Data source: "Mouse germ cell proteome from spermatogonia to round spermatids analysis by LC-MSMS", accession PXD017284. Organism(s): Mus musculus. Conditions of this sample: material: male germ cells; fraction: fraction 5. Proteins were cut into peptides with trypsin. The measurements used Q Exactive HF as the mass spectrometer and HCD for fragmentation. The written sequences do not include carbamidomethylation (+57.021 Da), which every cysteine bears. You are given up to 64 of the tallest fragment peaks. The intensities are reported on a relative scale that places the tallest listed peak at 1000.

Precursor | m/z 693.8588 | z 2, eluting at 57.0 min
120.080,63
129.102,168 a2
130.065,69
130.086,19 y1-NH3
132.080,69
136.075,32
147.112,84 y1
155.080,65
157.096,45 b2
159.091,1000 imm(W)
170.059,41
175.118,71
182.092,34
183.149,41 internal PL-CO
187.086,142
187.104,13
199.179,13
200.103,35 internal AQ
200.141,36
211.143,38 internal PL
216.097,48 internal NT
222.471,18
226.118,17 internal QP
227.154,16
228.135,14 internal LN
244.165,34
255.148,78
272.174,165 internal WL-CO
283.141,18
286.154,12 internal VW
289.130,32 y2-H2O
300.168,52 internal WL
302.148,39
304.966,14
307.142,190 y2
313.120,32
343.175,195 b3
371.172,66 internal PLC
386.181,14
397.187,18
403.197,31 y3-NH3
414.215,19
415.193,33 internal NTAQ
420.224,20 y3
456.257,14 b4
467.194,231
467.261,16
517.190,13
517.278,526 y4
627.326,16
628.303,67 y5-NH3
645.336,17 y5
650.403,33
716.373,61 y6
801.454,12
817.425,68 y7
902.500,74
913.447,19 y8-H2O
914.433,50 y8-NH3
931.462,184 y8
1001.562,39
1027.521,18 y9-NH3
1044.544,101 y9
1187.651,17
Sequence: GVWLNTAQPLCK, 0.99
Theoretical neutral mass: 1385.7126 Da | Precursor error: -6.9 ppm | Share of listed intensity explained: 71% | Bond coverage: 10 of 11 | Source protein: Methyl-CpG-binding domain protein 3 (Mbd3, Q9Z2D8) | Position in protein: 205-216 | Observed mass: 1385.703 Da | Peptide ends: one end was not made by the enzyme | Order taken from the database: G1-V2